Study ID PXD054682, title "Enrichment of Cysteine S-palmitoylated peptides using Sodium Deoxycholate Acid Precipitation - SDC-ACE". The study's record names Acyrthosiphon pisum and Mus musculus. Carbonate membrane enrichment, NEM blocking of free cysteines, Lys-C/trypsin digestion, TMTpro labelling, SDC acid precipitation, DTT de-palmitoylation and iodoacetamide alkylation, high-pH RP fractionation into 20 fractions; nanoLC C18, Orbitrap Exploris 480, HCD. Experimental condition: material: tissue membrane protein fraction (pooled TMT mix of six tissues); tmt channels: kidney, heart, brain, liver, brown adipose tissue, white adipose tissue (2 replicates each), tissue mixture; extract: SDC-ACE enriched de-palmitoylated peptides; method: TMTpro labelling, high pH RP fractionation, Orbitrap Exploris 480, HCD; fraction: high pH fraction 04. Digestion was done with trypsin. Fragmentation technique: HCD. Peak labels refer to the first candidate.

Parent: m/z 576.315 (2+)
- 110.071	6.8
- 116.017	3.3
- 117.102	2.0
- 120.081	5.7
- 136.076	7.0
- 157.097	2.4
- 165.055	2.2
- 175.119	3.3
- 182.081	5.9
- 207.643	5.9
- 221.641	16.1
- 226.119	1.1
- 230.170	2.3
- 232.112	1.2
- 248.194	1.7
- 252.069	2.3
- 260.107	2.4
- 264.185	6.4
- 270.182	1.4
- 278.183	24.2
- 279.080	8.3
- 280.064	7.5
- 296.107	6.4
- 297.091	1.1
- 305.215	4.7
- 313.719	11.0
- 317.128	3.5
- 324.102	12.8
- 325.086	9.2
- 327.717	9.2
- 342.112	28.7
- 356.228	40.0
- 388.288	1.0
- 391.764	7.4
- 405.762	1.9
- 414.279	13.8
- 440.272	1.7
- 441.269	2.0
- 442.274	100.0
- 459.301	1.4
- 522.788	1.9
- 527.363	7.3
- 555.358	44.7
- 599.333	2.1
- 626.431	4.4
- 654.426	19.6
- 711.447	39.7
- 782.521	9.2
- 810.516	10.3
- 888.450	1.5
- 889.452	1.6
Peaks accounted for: y1 +Y at 182.08, y2 +C[Carbamidomethyl] at 342.11, b1 +[TMTpro]-H at 442.27, b2 +L at 555.36, b3 +V at 654.43, b4 +G at 711.45, b4++ at 356.23, b5 +V at 810.52, b5++ at 405.76, y2-H2O at 324.10, a1 at 414.28, a2 at 527.36, a3 at 626.43, a5 at 782.52, int VG at 157.10, int VC[Carbamidomethyl]-CO at 232.11, int VC[Carbamidomethyl] at 260.11, int LVG at 270.18, int GVC[Carbamidomethyl] at 317.13, Imm-H at 110.07, Imm-Y at 136.08, whole tag at 305.22
Assignment: [TMTpro]-HLVGVC[Carbamidomethyl]Y (confidence 99%)
Modifications: a TMTpro tag on the N-terminus and carbamidomethylation on C6
Formula: C46[13C]7H83N11[15N]2O13S
Calculated monoisotopic mass: 1150.6130 Da
Explained intensity: 71%
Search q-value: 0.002